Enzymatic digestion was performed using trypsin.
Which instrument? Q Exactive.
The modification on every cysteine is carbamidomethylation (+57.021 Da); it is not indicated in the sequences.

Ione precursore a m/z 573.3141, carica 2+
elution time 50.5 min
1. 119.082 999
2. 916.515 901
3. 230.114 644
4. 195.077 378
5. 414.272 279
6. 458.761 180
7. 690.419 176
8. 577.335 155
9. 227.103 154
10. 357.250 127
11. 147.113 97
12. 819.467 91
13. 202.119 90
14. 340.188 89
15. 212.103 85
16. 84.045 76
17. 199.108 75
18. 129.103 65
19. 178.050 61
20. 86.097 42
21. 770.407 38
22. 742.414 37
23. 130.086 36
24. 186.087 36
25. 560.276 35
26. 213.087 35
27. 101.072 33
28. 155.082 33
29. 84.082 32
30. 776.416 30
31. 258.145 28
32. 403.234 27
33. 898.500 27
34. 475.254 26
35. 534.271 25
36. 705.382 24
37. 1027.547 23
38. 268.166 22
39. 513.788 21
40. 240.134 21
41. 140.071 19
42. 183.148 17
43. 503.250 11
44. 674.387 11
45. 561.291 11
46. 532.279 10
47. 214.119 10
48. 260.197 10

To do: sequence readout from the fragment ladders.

A precursor at m/z 573.3141 with charge 2+ means a neutral mass of 1144.614 Da.

y series, read from the C-terminus, beginning at water plus a proton (19.018):
y1 147.113: +128.095 = K
y2 260.197: +113.084 = L/I
y3 357.250: +97.053 = P
y4 414.272: +57.022 = G
y5 577.335: +163.063 = Y
y6 690.419: +113.084 = L/I
y7 819.467: +129.048 = E
y8 916.515: +97.048 = P
Step from the last y ion to MH+: 229.11 = maybe Q + T; order not shown

Together the steps give <229.11>PELYGPLK, with each open stretch written as its mass. Read L as L or I.

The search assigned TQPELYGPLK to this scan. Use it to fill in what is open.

Gap 229.11 -> TQ (229.106)
The whole peptide comes to 1144.613 Da, against 1144.614 measured.

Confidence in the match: near certain, 99%
Peaks accounted for:
- immonium E-18, 84.045
- immonium K-17, 84.082
- immonium L/I, 86.097
- immonium Q, 101.072
- y1-18, 129.103
- y1-17, 130.086
- y1, 147.113
- internal GP, 155.082
- internal PE-28, 199.108
- a2, 202.119
- b2-18, 212.103
- b2-17, 213.087
- internal PE, 227.103
- b2, 230.114
- y2, 260.197
- internal GPL, 268.166
- internal PEL, 340.188
- y3, 357.250
- y4, 414.272
- y8^2, 458.761
- internal PELY, 503.250
- y9-18^2, 513.788
- internal PELYG, 560.276
- y5, 577.335
- y6, 690.419
- y7, 819.467
- y8-18, 898.500
- y8, 916.515
- y9-17, 1027.547